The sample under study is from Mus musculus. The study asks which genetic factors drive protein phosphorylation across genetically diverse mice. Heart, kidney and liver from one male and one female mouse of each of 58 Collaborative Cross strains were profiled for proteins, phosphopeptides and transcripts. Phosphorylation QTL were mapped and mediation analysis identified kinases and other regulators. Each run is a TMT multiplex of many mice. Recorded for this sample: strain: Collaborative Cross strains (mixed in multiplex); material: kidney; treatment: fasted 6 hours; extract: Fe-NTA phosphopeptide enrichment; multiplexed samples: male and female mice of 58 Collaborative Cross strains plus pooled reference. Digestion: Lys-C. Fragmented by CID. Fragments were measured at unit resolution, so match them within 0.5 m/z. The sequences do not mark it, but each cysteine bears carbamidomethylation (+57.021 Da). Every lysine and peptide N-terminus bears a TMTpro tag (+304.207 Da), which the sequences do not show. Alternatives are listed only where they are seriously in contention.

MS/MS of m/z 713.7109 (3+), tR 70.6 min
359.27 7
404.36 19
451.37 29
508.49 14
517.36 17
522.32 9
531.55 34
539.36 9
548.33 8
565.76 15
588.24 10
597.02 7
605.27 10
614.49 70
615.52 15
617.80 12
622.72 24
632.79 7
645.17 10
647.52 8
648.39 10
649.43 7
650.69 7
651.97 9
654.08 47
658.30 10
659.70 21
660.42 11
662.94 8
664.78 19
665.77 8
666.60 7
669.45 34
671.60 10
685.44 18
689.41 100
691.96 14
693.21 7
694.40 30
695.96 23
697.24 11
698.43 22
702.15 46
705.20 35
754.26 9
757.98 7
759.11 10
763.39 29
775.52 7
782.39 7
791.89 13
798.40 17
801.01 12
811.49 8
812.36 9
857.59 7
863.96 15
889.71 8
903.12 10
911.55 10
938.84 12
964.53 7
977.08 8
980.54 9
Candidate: VPLPSLS[+79.9663]PTM[+15.9949]QAGTIAR (probable)
Modifications: phosphorylation on S7 and oxidation on M10
Elemental formula: C84[13C]7H157N22[15N]2O30PS
Monoisotopic mass: 2138.1131 Da
Precursor error: -1.1 ppm
Matched intensity: 24%
Source protein: Dihydrolipoyllysine-residue acetyltransferase component of pyruvate dehydrogenase complex, mitochondrial (Dlat, Q8BMF4)
Protein positions: 93-109
Taxon: Mus musculus
Neutral mass: 2138.111 Da
Ion assignments:
359.27 7 y3
404.36 19 b1
451.37 29 none
508.49 14 none
517.36 17 y5
522.32 9 none
531.55 34 y10++
539.36 9 b8-H3PO4++
548.33 8 none
565.76 15 none
588.24 10 y6 or b8++
597.02 7 none
605.27 10 none
614.49 70 b3
615.52 15 b3 13C
617.80 12 none
622.72 24 none
632.79 7 none
645.17 10 none
647.52 8 none
648.39 10 none
649.43 7 none
650.69 7 none
651.97 9 none
654.08 47 none
658.30 10 none
659.70 21 none
660.42 11 none
662.94 8 none
664.78 19 none
665.77 8 none
666.60 7 none
669.45 34 none
671.60 10 y12++
685.44 18 none
689.41 100 none
691.96 14 none
693.21 7 none
694.40 30 none
695.96 23 none
697.24 11 none
698.43 22 y7-H2O
702.15 46 none
705.20 35 none
754.26 9 none
757.98 7 none
759.11 10 none
763.39 29 y14++ or b12-H3PO4++
775.52 7 none
782.39 7 none
791.89 13 none
798.40 17 none
801.01 12 none
811.49 8 none
812.36 9 none
857.59 7 none
863.96 15 none
889.71 8 none
903.12 10 none
911.55 10 b6
938.84 12 none
964.53 7 y9
977.08 8 none
980.54 9 none